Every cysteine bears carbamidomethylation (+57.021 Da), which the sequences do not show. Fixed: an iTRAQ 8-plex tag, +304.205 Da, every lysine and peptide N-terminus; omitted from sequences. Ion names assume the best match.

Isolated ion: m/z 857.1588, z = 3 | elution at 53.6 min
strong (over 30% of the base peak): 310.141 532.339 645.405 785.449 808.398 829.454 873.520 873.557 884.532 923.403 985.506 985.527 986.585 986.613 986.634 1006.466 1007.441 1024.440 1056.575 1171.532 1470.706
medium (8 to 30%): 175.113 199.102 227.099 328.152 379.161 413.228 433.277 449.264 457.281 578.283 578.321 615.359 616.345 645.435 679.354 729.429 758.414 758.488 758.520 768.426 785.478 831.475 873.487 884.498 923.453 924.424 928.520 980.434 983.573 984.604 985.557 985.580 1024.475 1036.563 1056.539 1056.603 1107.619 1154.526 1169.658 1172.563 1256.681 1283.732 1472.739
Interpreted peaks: {"y6": 758.414, "y7 +A": 829.454, "y8 +V": 928.520, "y9 +G": 985.557, "y10 +A": 1056.575, "y11 +L": 1169.658, "y12 +S": 1256.681, "b2 +GA": 433.277, "b3 +V": 532.339, "b4 +L": 645.435, "b5 +L": 758.520, "b6 +D": 873.520, "b7 +L": 986.613, "PET-H2O internal": 310.141, "PET internal": 328.152}
Rank 1: GAVLLDLPETSLAGVANQLLDR (almost certain)
Theoretical neutral mass: 2568.4430 Da
Precursor mass error: +4.5 ppm
Bond coverage: 13 of 21
From protein: Anion exchange protein (SLC4A1, A0ABI7ZBZ1)

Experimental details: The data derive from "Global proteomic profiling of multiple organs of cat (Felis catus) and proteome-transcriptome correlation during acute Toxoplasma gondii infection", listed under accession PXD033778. Sampled organism(s): Felis catus. Cats were orally infected with Toxoplasma gondii PRU cysts or given PBS, and six organs were harvested on day 7 post-infection. iTRAQ 8-plex proteomics compared infected and control cats in each organ. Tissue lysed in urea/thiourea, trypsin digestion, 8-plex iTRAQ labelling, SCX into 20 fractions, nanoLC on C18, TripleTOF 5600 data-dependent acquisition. The sample: time: 7 days post-infection. Proteolysis was carried out with trypsin. Mass spectrometer used: TripleTOF 5600.